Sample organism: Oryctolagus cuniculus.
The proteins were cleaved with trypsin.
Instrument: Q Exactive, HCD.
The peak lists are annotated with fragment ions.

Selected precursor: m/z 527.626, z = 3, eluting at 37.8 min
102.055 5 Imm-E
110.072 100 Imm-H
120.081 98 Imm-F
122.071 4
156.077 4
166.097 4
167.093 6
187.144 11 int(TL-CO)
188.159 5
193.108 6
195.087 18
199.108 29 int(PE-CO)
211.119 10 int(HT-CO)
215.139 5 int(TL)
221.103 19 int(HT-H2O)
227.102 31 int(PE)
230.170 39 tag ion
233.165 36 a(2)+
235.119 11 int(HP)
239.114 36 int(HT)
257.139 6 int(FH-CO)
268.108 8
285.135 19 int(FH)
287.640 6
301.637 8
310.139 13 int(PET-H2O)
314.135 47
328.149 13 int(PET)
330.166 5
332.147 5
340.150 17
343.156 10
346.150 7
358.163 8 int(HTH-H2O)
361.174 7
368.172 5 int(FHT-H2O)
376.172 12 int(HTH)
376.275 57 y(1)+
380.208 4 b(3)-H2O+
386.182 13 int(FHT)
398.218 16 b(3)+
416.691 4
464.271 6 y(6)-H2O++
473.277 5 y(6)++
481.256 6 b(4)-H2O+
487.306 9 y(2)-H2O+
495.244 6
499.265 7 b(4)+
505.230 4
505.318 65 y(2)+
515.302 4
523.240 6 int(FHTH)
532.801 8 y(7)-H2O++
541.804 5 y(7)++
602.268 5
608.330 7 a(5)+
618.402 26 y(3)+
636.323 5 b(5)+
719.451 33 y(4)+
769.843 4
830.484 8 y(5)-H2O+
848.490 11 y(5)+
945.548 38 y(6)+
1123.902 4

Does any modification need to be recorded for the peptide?
Yes: a TMT 6/10/11-plex tag on K11.

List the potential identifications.
LFHTHPETLEK(+229.16)
Est. probability: 0.99

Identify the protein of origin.
Myoglobin (MB, P02170), residues 33 to 43.

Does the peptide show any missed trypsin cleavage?
The peptide contains none.